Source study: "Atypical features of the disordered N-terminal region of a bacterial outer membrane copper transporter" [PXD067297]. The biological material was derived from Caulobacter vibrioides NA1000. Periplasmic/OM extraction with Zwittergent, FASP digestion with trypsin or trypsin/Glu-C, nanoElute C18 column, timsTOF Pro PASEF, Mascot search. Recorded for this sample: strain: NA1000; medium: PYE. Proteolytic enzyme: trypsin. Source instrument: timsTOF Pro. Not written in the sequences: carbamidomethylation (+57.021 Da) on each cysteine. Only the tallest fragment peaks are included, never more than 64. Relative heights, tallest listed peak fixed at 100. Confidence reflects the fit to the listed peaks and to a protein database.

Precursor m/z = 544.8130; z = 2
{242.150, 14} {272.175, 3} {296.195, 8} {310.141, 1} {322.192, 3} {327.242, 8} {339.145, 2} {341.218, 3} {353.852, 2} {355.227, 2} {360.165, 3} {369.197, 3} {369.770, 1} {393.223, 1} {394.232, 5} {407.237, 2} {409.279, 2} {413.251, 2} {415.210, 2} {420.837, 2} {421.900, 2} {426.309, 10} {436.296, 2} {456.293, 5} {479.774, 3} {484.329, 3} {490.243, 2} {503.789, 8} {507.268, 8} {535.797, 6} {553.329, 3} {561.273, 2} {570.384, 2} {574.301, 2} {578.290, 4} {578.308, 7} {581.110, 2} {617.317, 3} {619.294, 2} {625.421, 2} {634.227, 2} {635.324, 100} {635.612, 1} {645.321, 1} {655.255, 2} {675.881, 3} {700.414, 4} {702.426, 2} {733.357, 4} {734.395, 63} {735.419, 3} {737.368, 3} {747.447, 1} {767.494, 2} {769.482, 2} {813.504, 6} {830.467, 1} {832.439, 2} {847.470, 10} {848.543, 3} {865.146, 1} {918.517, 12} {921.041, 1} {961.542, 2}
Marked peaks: {"242.150": "b3", "322.192": "y2", "341.218": "int. ALVG", "393.223": "y3", "436.296": "b5-H2O", "490.243": "y4-NH3", "507.268": "y4", "561.273": "y5-NH3", "578.308": "y5", "635.324": "y6", "734.395": "y7", "830.467": "y8-NH3", "847.470": "y8", "918.517": "y9"}
Sequences that fit: {"GLALVGANAFR": "near certain"}
Theoretical neutral mass: 1087.6138 Da; Backbone bonds with an ion: 8 of 10; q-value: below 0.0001; From protein: ARO8 family aminotransferase/HTH DNA-binding protein (CCNA_03215, A0A0H3CE95); Residues: 426-436; Residues whose order the peaks leave open: G1-L2, F10-R11